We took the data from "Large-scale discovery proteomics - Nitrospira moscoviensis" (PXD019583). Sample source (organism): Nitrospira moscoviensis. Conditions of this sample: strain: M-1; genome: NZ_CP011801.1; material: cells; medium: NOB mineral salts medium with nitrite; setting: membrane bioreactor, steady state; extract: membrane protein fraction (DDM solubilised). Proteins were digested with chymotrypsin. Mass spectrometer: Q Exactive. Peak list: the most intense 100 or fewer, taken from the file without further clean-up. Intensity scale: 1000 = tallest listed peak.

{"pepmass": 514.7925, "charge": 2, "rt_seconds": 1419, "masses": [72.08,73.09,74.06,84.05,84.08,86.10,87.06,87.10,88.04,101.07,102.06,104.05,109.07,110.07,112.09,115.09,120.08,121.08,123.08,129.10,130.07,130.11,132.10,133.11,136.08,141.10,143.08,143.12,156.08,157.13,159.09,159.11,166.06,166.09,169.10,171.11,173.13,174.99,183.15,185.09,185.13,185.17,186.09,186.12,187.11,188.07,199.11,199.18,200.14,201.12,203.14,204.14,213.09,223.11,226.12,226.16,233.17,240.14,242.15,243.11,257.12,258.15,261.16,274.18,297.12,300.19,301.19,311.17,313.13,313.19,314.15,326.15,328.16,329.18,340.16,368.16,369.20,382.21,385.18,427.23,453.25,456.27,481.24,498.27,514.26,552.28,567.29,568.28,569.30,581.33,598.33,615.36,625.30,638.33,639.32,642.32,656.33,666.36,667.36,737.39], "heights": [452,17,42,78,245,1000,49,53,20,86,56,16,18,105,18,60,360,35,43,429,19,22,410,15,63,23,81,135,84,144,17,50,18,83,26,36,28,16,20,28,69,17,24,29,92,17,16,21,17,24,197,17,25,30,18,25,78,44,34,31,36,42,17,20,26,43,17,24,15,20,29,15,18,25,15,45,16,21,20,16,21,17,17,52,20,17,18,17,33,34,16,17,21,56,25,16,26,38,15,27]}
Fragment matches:
132.10 y(1)
203.14 y(2)
274.18 y(3)
185.13 b(2)
313.19 b(3)
427.23 b(4)
498.27 b(5)
569.30 b(6)
656.33 b(7)
481.24 b(5)-17
552.28 b(6)-17
638.33 b(7)-18
639.32 b(7)-17
737.39 b(8)-18
157.13 a(2)
115.09 int(AA-28)
143.08 int(AA)
143.12 int(VA-28)
159.11 int(SV-28)
169.10 int(SV-18)
171.11 int(VA)
186.09 int(NA)
187.11 int(SV)
240.14 int(ASV-18)
242.15 int(LQ)
243.11 int(QN)
257.12 int(NAA)
258.15 int(ASV)
314.15 int(QNA)
329.18 int(AASV)
385.18 int(QNAA)
72.08 immonium V
84.05 immonium Q-17
86.10 immonium L/I
87.06 immonium N
101.07 immonium Q
73.09 immonium V+i
87.10 immonium L/I+i
133.11 y(1)+i
204.14 y(2)+i
Sequence: ALQNAASVAAL
Confidence: near certain, 99%
Calculated mass: 1027.5662 Da
Protein: Chaperonin GroEL (groEL, A0A0K2G9S5)
Location: 502-512